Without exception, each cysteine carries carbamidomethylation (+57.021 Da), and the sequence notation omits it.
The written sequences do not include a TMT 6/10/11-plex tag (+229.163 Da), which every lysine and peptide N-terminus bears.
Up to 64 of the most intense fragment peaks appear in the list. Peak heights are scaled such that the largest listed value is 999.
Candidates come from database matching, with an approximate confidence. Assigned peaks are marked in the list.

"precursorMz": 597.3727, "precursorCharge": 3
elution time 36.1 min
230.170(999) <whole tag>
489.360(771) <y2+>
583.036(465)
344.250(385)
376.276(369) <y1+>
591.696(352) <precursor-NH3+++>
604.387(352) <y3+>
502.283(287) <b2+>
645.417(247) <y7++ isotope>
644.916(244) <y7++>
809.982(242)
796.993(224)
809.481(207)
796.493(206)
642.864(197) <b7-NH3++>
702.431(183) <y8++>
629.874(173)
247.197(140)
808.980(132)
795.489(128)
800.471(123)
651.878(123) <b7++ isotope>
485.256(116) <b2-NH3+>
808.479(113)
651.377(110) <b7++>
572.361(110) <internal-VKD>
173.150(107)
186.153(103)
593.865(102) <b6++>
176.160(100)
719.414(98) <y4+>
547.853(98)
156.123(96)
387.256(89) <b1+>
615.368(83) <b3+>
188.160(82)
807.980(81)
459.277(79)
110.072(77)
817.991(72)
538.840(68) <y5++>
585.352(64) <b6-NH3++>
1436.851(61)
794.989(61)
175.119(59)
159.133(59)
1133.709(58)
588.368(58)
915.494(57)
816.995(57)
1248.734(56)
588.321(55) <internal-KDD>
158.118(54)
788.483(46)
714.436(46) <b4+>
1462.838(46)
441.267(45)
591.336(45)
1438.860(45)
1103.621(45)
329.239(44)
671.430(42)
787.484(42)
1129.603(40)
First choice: R(cit)DLVKDDIK (probable)
Mods: citrullination on R1
Formula: C71[13C]12H143N16[15N]3O23
Calculated mass: 1789.0918 Da
Matched intensity: 53%
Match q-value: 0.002
Taxon: Mus musculus
Measured neutral mass: 1789.096 Da

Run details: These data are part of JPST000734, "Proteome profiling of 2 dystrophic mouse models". Species sampled: Mus musculus. Experimental condition: strain: C57BL/6 background; material: tibialis anterior muscle; health: mixed: healthy and Duchenne muscular dystrophy models; time: 80 weeks of age; multiplexed genotypes: wild type, mdx, mdx52 (3 mice each); fraction: IEF fraction 46. The digest was prepared with trypsin. MS instrument: Q Exactive | fragmentation: HCD.